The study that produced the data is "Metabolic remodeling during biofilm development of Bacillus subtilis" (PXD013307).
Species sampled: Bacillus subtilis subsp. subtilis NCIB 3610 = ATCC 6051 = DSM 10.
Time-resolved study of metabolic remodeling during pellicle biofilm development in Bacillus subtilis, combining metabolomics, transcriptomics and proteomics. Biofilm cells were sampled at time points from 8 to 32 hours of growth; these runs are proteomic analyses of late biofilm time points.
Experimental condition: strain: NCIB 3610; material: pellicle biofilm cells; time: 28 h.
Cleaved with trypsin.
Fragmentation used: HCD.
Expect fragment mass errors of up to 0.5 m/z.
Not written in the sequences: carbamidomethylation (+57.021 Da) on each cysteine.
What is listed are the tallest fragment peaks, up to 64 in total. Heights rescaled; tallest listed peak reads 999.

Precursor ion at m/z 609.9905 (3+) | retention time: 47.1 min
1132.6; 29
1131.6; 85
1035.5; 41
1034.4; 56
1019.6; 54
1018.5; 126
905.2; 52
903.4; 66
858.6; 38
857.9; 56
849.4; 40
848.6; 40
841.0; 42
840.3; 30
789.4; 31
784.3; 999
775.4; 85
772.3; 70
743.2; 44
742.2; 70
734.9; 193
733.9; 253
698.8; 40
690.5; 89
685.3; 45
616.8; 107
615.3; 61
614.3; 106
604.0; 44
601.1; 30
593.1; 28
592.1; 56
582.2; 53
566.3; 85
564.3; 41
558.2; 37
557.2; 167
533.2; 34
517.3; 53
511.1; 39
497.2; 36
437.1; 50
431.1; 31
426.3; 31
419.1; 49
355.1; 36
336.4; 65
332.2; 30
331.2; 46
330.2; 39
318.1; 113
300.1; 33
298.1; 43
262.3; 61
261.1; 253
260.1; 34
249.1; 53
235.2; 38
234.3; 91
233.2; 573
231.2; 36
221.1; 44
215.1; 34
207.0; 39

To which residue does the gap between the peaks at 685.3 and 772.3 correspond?
It works out to 87.0, which fits serine (S) (residue mass 87.0).

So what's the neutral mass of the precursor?
1826.950 Da, from (m/z − 1.00728) × 3.

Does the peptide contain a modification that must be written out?
No.

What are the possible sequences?
1. IFTSFTLDMSKPEAIK: 0.99

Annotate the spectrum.
260.1	y2
331.2	y3
557.2	y5
685.3	y6
772.3	y7
903.4	y8
1018.5	y9
1131.6	y10
566.3	y10++
616.8	y11++
690.5	y12++
733.9	y13++
784.3	y14++
857.9	y15++
261.1	b2
775.4	y14-H2O++
431.1	b4-H2O
233.2	a2
558.2	y5 iso1
1019.6	y9 iso1
1132.6	y10 iso1